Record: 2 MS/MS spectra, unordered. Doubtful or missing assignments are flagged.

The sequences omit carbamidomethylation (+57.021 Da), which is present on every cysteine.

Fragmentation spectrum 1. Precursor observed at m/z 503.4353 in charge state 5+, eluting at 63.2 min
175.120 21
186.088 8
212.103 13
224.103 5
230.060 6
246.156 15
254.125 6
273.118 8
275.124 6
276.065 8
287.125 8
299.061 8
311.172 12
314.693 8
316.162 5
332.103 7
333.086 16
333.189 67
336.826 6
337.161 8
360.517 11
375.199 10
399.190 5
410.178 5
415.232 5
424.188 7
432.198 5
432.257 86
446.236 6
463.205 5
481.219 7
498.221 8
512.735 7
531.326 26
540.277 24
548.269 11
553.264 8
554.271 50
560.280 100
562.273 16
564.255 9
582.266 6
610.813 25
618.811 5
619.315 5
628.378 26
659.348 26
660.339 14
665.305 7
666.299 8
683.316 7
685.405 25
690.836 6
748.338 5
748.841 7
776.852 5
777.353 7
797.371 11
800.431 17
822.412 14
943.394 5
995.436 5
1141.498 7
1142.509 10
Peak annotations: y1 at 175.120; y2 at 246.156; y3 at 375.199; y4 at 446.236; y6 at 560.280; y7 at 659.348; y8 at 822.412; b4 2+ at 275.124; int GGA at 186.088; int SGQ at 273.118; int NAHS at 410.178
Suggested sequence: N[Deamidated]NYRNAHSATTWSGQYVGGAEAR isolated at M+2
Assignment confidence: 50%
Other contenders: NN[Deamidated]YRNAHSATTWSGQYVGGAEAR isolated at M+2 (25%); NNYRN[Deamidated]AHSATTWSGQYVGGAEAR isolated at M+2 (10%)

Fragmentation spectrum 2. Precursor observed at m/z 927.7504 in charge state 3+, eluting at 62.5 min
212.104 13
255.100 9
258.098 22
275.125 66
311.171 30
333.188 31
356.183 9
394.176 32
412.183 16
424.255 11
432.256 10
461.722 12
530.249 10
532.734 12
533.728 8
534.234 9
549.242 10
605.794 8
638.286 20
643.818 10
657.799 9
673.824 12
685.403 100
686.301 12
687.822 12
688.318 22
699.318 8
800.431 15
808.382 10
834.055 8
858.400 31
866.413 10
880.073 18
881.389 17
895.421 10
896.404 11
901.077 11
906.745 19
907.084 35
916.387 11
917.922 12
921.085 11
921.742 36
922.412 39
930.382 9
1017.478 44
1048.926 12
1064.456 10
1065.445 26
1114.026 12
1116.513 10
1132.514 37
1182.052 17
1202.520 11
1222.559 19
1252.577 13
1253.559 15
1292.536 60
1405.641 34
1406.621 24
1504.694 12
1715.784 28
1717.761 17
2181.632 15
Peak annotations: none
Suggested sequence: no peptide assigned

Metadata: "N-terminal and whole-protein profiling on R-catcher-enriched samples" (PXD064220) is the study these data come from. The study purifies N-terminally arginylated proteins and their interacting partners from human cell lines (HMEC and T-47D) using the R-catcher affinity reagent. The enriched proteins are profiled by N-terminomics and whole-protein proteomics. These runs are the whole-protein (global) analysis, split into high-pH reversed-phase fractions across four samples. Sample conditions: organism: Homo sapiens; material: cell line lysate, R-catcher-enriched proteins; treatment: R-catcher pull-down (N-terminal arginylation binder); extract: whole-protein tryptic digest, high-pH RPLC fractionated; fraction: high-pH fraction 09. Proteolysis: trypsin. Acquisition details: instrument Q Exactive, fragmentation HCD.